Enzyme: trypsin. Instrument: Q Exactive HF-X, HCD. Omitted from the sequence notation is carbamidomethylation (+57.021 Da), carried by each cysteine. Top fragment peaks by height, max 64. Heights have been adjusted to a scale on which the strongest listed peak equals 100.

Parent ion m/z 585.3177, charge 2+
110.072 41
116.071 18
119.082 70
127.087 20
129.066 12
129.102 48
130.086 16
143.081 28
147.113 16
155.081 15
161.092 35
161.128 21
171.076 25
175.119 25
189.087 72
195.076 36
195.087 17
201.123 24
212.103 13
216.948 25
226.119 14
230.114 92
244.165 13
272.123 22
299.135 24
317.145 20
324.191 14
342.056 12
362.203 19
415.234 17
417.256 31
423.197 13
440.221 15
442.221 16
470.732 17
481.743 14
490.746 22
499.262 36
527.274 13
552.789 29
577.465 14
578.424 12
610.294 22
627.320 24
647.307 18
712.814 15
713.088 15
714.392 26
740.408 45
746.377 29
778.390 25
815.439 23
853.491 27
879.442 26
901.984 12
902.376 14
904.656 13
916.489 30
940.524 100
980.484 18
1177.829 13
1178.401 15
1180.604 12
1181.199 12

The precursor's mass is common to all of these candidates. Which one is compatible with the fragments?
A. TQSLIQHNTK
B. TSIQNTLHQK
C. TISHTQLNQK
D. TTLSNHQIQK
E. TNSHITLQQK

Answer: A
Compare the matched b and y ions: 9 for A, 3 for B, 1 for C, 1 for D and 1 for E.

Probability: 0.99
Explained peaks: H immonium 110.072, y1-H2O 129.102, y1-NH3 130.086, y1 147.113, b2-H2O 212.103, b2 230.114, b3-H2O 299.135, b3 317.145, y3 362.203, y4 499.262, y5-NH3 610.294, y5 627.320, y6 740.408, y7 853.491, y8 940.524